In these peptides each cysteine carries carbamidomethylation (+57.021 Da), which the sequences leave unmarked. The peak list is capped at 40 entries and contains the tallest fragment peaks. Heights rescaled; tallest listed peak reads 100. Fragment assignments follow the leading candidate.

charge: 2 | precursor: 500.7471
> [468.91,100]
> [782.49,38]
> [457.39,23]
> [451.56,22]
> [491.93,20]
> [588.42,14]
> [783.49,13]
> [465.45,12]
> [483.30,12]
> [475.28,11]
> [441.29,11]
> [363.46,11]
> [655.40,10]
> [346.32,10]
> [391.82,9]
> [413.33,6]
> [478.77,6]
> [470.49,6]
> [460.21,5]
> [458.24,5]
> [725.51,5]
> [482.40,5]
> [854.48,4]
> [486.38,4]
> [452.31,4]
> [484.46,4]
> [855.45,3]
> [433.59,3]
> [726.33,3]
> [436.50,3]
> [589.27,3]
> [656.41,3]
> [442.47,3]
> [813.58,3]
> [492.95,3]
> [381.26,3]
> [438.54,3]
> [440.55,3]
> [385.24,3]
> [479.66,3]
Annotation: y4 = 346.32, y5 = 475.28, y6 = 588.42, y7 = 725.51, y7(2+) = 363.46, y8 = 782.49, y8(2+) = 391.82, y9(2+) = 465.45, b4 = 413.33, b6 = 655.40, b8 = 783.49, b9 = 854.48, y5-H2O = 457.39, a4 = 385.24, parent-H2O(2+) = 491.93, y6 13C = 589.27, b6 13C = 656.41
Plausible peptides:
1. AM(+15.99)GHIEAGAK (secure)
Modifications: oxidation on M2; Elemental formula: C41H69N13O14S; Monoisotopic mass: 999.4808 Da; Precursor mass error: -1.1 ppm; Explained intensity: 47%; Source protein: Glyceraldehyde-3-phosphate dehydrogenase 2 (gapB, O34425); Protein positions: 106-115; Residues the ladder does not order: A7-G8

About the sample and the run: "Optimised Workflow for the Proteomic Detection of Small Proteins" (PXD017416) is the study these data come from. This sample is of Bacillus subtilis subsp. subtilis str. 168 origin. Recorded for this sample: strain: 168 trp+; material: cells; extract: Lys-C digest; method: LTQ Orbitrap Elite, CID. Acquired with CID fragmentation. Fragments were measured at unit resolution, so match them within 0.5 m/z.